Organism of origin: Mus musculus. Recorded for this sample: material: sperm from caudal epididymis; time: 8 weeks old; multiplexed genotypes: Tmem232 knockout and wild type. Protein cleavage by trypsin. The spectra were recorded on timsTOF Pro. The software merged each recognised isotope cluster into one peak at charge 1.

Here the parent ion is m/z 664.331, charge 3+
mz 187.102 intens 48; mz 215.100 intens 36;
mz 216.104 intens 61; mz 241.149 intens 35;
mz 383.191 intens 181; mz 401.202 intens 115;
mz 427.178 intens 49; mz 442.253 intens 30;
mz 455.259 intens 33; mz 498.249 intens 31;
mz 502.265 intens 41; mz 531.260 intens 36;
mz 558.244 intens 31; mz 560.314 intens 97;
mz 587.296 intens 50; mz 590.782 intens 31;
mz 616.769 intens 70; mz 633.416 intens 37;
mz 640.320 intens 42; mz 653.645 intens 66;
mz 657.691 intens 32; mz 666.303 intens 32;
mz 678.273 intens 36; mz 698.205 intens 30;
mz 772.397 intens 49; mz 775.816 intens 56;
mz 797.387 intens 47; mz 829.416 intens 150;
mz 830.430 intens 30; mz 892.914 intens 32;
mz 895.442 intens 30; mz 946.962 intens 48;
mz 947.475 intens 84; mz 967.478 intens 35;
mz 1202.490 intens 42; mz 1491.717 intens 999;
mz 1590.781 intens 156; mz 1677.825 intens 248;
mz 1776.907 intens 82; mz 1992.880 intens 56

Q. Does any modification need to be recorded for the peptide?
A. No.

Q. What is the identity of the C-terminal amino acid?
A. Lysine (K).

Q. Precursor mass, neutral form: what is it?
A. 1989.971 Da; that is (m/z − 1.00728) times 3.

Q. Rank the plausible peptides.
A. VDVSVPDVDVHGPDWNLK
Probability correct: 99%

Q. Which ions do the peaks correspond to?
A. y4 560.31, y6 772.40, y7 829.42, y10 2+ 590.78, y11 2+ 640.32, y13 1491.72, y14 1590.78, y15 1677.83, y16 1776.91, b2 215.10, b4 401.20, b4-H2O 383.19, internal-PDVD 427.18

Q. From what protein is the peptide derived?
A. AHNAK nucleoprotein (Ahnak, E9Q616), residues 979 to 996.